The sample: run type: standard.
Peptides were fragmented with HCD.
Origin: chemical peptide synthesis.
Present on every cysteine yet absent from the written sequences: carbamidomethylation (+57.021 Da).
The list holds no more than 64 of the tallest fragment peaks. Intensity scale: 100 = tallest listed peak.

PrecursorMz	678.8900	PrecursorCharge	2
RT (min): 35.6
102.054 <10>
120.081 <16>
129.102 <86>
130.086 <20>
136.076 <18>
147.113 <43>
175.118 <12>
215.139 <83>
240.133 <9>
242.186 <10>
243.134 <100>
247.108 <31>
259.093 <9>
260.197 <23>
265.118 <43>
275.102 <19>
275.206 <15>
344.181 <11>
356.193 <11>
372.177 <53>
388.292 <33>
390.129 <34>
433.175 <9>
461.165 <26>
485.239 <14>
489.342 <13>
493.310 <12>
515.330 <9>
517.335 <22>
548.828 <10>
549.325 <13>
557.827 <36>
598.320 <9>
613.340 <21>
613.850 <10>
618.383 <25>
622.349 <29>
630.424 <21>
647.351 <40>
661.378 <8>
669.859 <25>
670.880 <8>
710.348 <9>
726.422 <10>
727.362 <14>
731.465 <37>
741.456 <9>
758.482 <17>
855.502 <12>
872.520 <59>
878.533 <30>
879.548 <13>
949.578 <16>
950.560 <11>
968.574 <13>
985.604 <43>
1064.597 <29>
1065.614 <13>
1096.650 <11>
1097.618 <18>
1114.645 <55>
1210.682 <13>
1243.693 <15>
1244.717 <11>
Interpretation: LEELNQLEKLK
Estimated confidence: confident, 99%
Runners-up: none in contention
PTMs: none | Elemental formula: C60H105N15O20 | Calculated monoisotopic mass: 1355.7660 Da | Mass error: -0.4 ppm | Intensity explained: 61% | Bonds covered: 10 of 10 | Measured neutral mass: 1355.765 Da
What each peak is:
immonium E	102.05
y1-H2O	129.10
y1-NH3	130.09
y1	147.11
a2	215.14
y2-H2O	242.19
b2	243.13
int(EE)	259.09
y2	260.20
a3	344.18
int(LNQ)	356.19
b3	372.18
y3	388.29
int(ELNQ)	485.24
y8^2	493.31
y4	517.34
y9-H2O^2	548.83
y9-H2O^2 13C	549.33
y9^2	557.83
y10-H2O^2	613.34
y10^2	622.35
y5	630.42
b6	727.36
y6-NH3	741.46
y6	758.48
y7-NH3	855.50
y7	872.52
y8-NH3	968.57
y8	985.60
y9-NH3	1097.62
y9	1114.65
y10	1243.69
Probable second peptide in the scan: EYDAFIETIKK (2+, m/z 678.86): y2 275.21, y4 489.34, y5 618.38, y6 731.47, y7 878.53, y8 949.58, y9 1064.60